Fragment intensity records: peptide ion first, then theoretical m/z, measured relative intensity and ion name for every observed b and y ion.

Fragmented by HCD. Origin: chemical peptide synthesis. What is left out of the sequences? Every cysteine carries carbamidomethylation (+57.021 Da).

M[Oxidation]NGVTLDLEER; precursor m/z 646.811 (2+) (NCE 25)
175.119 4 y1
262.086 30 b2
304.162 9 y2
319.107 19 b3
387.703 1 y6^2+
418.175 32 b4
433.204 9 y3
438.227 1 y7^2+
487.761 1 y8^2+
516.272 1 y9^2+
519.223 5 b5
546.288 13 y4
573.293 1 y10^2+
632.307 3 b6
661.315 33 y5
747.334 2 b7
774.399 28 y6
860.418 1 b8
875.447 100 y7
974.515 15 y8
989.461 1 b9
1031.537 28 y9
1118.503 1 b10
1145.580 5 y10

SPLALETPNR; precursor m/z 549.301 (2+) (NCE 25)
175.119 3 y1
185.092 30 b2
298.176 46 b3
365.198 4 y6^2+
369.213 65 b4
386.215 25 y3
400.717 1 y7^2+
457.259 8 y8^2+
482.297 33 b5
487.262 45 y4
505.785 35 y9^2+
611.340 17 b6
616.305 85 y5
712.388 8 b7
729.389 100 y6
800.426 91 y7
913.510 36 y8
923.483 2 b9

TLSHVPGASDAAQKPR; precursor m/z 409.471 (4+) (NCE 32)
175.119 10 y1
215.139 8 b2
220.119 4 b4^2+
272.172 36 y2
300.185 6 y5^2+
335.703 20 y6^2+
366.528 27 y11^3+
393.217 13 y7^2+
400.267 24 y3
436.733 22 y8^2+
439.230 22 b4
472.251 12 y9^2+
474.248 5 y14^3+
483.238 2 b10^2+
500.762 31 y10^2+
511.943 2 y15^3+
528.325 32 y4
538.298 8 b5
549.289 100 y11^2+
598.823 11 y12^2+
599.362 31 y5
670.399 33 y6
785.426 19 y7
872.458 19 y8
943.496 9 y9
1000.517 23 y10

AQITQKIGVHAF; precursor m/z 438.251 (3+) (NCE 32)
166.086 100 y1
200.103 81 b2
237.123 32 y2
313.187 5 b3
374.182 56 y3
473.251 9 y4
500.782 33 y9^2+
530.272 50 y5
557.324 20 y10^2+
643.356 47 y6
771.451 46 y7
899.510 11 y8
1000.557 21 y9

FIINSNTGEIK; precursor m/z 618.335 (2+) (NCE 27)
147.113 3 y1
260.197 6 y2
261.160 62 b2
374.244 6 b3
389.239 1 y3
431.717 1 y8^2+
446.261 3 y4
488.259 11 y9^2+
544.801 2 y10^2+
547.309 4 y5
575.319 1 b5
661.352 7 y6
689.362 1 b6
748.384 22 y7
790.409 1 b7
847.431 1 b8
862.427 60 y8
975.511 100 y9
1088.595 4 y10

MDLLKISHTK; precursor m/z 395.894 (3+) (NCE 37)
147.113 52 y1
193.113 6 y3^2+
247.075 51 b2
248.160 73 y2
293.171 2 y5^2+
357.219 21 y6^2+
357.715 6 b6^2+
360.159 16 b3
385.219 57 y3
413.761 10 y7^2+
470.303 5 y8^2+
472.251 94 y4
527.816 3 y9^2+
585.336 100 y5
713.430 72 y6
714.422 26 b6
826.515 23 y7